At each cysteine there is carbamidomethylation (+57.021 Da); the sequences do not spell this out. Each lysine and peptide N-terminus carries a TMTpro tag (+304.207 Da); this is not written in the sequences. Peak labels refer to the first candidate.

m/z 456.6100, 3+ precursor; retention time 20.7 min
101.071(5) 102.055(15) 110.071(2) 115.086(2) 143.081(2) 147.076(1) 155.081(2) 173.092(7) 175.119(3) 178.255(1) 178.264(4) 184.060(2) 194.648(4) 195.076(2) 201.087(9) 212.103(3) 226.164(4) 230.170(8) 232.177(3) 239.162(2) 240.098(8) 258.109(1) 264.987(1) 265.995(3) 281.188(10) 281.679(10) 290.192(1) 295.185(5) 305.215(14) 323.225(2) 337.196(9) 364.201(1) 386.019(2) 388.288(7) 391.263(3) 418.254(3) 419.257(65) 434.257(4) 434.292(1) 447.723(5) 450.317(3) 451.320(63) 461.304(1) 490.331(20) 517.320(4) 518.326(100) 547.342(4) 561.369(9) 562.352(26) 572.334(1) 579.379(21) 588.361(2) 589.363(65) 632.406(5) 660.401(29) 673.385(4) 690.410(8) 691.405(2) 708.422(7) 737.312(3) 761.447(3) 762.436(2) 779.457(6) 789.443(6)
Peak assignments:
451.320 → y1
226.164 → y1^2
579.379 → y2
290.192 → y2^2
708.422 → y3
779.457 → y4
419.257 → b1
518.326 → b2
589.363 → b3
660.401 → b4
789.443 → b5
434.292 → y1-NH3
562.352 → y2-NH3
281.679 → y2-NH3^2
690.410 → y3-H2O
761.447 → y4-H2O
762.436 → y4-NH3
572.334 → b3-NH3
391.263 → a1
490.331 → a2
561.369 → a3
632.406 → a4
115.086 → int AA-CO
143.081 → int AA
173.092 → int AE-CO
201.087 → int AE
240.098 → int EQ-H2O
258.109 → int EQ
101.071 → imm. Q
102.055 → imm. E
305.215 → whole tag
Candidates:
- NVAAEQK (prob. 99%)
Modified residues: only the fixed ones; Precursor mass error: +1.2 ppm; Explained intensity: 82%; Backbone bonds with an ion: 6 of 6; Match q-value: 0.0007; Stretches of unproven order: none

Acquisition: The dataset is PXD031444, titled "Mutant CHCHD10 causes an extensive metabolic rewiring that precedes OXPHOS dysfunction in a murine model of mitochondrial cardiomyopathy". Derived from Mus musculus. Conditions of this sample: material: heart. Protein digestion was performed with trypsin. MS/MS on Orbitrap Fusion Lumos, fragmentation by HCD.